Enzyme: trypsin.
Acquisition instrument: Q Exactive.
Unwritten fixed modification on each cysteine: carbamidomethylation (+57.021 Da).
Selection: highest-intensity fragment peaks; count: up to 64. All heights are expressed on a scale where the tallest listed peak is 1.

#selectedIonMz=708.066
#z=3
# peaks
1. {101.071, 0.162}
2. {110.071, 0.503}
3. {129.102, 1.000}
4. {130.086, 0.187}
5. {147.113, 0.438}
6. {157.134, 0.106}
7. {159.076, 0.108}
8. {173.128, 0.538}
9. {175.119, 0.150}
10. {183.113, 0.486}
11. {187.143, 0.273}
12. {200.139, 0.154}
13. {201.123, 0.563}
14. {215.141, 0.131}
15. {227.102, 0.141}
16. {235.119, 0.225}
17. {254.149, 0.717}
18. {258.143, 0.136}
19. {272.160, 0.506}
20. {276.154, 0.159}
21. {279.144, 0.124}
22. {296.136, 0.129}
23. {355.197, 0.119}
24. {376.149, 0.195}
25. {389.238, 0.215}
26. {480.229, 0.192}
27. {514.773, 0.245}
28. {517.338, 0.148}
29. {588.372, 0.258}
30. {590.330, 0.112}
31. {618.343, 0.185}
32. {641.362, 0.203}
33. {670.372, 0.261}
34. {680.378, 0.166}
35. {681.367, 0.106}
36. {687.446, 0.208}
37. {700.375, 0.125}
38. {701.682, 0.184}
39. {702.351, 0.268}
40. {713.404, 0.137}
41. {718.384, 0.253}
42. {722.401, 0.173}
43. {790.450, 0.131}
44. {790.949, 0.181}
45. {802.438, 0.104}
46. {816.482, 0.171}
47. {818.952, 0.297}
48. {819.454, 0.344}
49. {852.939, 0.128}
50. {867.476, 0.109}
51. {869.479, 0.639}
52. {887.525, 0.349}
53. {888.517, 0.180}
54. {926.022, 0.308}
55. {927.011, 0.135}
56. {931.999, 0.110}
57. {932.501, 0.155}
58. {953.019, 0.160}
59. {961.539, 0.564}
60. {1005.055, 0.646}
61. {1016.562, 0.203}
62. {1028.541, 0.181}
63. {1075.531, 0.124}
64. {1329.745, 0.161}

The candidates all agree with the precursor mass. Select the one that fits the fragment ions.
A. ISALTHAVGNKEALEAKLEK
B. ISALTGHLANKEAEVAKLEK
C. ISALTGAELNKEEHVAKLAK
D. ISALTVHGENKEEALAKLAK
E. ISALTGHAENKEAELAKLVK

Answer: B (ISALTGHLANKEAEVAKLEK). Tally of matched b and y ions: 14 for A, 22 for B, 10 for C, 9 for D and 10 for E.

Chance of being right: 99%
Fragment ions: 147.11: y_1, 276.15: y_2, 389.24: y_3, 517.34: y_4, 588.37: y_5, 687.45: y_6, 816.48: y_7, 887.53: y_8, 1016.56: y_9, 1329.75: y_12, 790.45: y_14^2+, 818.95: y_15^2+, 869.48: y_16^2+, 926.02: y_17^2+, 961.54: y_18^2+, 641.36: y_18^3+, 1005.06: y_19^2+, 670.37: y_19^3+, 201.12: b_2, 272.16: b_3, 680.38: b_7, 618.34: b_12^2+, 718.38: b_14^2+, 867.48: b_17^2+, 129.10: y_1-H2O, 130.09: y_1-NH3, 258.14: y_2-H2O, 713.40: y_13-NH3^2+, 953.02: y_18-NH3^2+, 183.11: b_2-H2O, 254.15: b_3-H2O, 173.13: a_2, 159.08: SA internal, 187.14: LT-CO internal, 200.14: AK internal, 215.14: LT internal, 296.14: TGH internal, 110.07: immonium H, 790.95: y_14^2+ iso1, 819.45: y_15^2+ iso1